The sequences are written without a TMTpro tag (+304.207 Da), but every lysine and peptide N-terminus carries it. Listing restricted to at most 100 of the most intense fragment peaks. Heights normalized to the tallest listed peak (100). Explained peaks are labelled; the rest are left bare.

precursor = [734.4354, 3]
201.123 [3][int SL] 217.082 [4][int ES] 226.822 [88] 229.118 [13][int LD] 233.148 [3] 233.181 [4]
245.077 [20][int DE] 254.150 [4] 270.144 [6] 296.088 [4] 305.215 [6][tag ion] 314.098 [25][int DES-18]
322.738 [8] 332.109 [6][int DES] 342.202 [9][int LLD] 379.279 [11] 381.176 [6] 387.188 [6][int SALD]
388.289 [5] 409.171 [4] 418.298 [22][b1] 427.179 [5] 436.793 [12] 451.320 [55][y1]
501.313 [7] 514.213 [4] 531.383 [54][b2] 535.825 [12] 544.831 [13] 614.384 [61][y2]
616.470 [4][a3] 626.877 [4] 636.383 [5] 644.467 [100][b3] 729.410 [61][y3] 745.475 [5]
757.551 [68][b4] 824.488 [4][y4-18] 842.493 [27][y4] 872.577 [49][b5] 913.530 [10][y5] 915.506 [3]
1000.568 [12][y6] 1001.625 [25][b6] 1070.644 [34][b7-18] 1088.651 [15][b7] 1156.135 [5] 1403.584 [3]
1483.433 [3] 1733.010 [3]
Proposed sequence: LLLLDESLSALDYK (confidence 99%)
Modified residues: only the fixed ones
Calculated mass: 2200.2852 Da
Bonds covered: 13 of 13
Order taken from the database: none

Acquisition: Proteins were subjected to digestion with trypsin. The experiment used Orbitrap Fusion Lumos as its mass spectrometer.